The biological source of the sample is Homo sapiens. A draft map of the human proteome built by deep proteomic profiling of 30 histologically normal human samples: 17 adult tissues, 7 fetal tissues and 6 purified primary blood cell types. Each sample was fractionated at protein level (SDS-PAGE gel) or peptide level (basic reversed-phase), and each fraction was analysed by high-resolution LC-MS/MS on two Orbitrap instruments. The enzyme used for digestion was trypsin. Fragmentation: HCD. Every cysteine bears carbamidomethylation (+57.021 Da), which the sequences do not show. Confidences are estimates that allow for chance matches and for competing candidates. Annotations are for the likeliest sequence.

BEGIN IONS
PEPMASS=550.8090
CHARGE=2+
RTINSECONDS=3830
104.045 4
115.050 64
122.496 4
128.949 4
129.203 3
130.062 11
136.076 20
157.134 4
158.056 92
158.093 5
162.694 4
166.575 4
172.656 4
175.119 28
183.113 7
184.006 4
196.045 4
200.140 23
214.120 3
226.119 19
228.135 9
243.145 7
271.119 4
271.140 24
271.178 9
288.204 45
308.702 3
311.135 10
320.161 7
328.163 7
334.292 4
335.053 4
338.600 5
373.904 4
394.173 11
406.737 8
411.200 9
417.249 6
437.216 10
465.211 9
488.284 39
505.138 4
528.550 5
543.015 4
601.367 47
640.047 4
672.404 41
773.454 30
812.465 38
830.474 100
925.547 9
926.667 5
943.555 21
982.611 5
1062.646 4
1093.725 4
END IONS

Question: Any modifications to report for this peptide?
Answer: Yes, this peptide carries carbamylation on the N-terminus.

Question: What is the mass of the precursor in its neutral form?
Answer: The value is 1099.603 Da, the product of (m/z − 1.00728) and 2.

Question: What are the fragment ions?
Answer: 830.47 y8; 158.06 b1; 601.37 y5; 288.20 y2; 672.40 y6; 488.28 y4; 812.47 y8-H2O; 773.45 y7; 175.12 y1; 271.14 b2; 943.56 y9; 130.06 a1; 311.14 b3-NH3; 271.18 y2-NH3; 925.55 y9-H2O; 411.20 b4-H2O; 406.74 y8-H2O^2; 328.16 b3; 243.15 a2; 417.25 y3; 158.09 y1-NH3

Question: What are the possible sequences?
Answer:
  [Carbamyl]-NLGTALAELR	0.99

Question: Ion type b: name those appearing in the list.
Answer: b1, b2 and b3.

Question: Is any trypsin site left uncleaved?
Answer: It has none.

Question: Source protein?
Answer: Talin-1 (TLN1, Q9Y490), residues 1026 to 1035.

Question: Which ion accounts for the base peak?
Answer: The peak at m/z 830.474 comes from y8, that is, the last 8 residues (GTALAELR), charge 1+.